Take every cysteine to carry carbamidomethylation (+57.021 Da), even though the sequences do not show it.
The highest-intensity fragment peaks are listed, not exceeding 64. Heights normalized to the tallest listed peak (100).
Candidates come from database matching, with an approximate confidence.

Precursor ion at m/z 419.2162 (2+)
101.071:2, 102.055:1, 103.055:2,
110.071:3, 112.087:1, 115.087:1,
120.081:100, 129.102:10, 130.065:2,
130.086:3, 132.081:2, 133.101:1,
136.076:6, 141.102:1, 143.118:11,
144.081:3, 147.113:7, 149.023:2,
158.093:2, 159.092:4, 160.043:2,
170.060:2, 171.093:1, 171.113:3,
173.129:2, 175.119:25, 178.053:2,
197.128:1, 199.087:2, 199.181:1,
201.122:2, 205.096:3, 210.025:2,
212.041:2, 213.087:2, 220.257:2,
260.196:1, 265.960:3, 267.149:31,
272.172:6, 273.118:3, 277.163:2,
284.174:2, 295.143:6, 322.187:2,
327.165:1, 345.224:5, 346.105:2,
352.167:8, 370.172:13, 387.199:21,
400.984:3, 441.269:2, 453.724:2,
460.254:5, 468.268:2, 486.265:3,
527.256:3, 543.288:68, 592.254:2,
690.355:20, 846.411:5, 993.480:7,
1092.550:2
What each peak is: 175.119: y1 +R, 387.199: y3 +PD, 486.265: y4 +V, 543.288: y5 +G, 690.355: y6 +F, 295.143: b2 +FF, 352.167: b3 +G, 158.093: y1-17, 273.118: y2-17, 370.172: y3-17, 267.149: a2, 197.128: internal-VP, 205.096: internal-FG, 213.087: internal-PD, 112.087: imm R-17, 120.081: imm F
Sequences that fit:
#1 FFGVPDR, very high, 98%
Explained intensity: 69% | From protein: MAb 106 light chain (LC, A0A0F7R1B7) | Location: 79-85 | Organism: Mus musculus | Order not fixed by the main ion series: P5-D6

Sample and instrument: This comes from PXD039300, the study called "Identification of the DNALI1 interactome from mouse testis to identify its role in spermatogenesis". Sample from Mus musculus. The sample: material: testis; genotype: Dnali1 knockout; treatment: anti-DNALI1 immunoprecipitation; extract: anti-DNALI1 immunoprecipitate; method: Orbitrap Fusion HCD DDA. The digestion used trypsin. The software merged each recognised isotope cluster into one peak at charge 1.